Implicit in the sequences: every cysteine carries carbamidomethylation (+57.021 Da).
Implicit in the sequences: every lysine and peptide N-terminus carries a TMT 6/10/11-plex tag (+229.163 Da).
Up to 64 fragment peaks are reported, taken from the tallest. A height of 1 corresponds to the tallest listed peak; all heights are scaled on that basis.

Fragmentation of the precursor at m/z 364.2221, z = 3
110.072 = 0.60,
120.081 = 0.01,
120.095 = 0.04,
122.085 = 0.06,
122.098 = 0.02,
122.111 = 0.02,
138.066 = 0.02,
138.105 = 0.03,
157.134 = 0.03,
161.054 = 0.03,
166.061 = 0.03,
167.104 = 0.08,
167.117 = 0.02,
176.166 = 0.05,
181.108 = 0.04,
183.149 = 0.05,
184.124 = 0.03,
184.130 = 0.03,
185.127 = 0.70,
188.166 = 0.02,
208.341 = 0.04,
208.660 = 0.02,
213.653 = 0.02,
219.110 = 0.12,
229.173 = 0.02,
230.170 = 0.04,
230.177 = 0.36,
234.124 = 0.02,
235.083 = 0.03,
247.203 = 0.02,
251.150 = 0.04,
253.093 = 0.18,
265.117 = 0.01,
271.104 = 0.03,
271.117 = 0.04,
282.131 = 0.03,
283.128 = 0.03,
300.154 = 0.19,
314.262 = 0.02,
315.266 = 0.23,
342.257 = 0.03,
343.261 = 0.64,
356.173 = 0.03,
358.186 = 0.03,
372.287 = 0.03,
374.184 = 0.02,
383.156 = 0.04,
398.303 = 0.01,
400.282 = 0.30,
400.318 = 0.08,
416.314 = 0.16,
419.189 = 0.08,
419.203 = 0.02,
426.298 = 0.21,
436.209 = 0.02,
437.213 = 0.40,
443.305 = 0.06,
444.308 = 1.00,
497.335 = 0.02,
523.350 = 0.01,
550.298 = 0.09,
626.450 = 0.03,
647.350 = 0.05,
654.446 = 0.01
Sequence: ITLPDFR
Chance of being right: 0.15
Alternative assignments: ITPLDFR 0.10
Neutral mass: 1089.644 Da
Fragment assignments for the first candidate: 437.213 y3+ +DFR, 219.110 y3++, 647.350 y5+ +LP, 343.261 b1+ +I, 444.308 b2+ +T, 654.446 b4+ +LP, 419.203 y3-H2O+, 426.298 b2-H2O+, 416.314 a2+, 626.450 a4+, 120.081 Imm-F, 230.170 intact tag

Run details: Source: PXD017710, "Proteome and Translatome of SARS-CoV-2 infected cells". The sample is from Homo sapiens. Sample details: run type: fraction series; material: cells; fraction: 4. The protease here was trypsin. The measurements used Q Exactive HF as the mass spectrometer and HCD for fragmentation.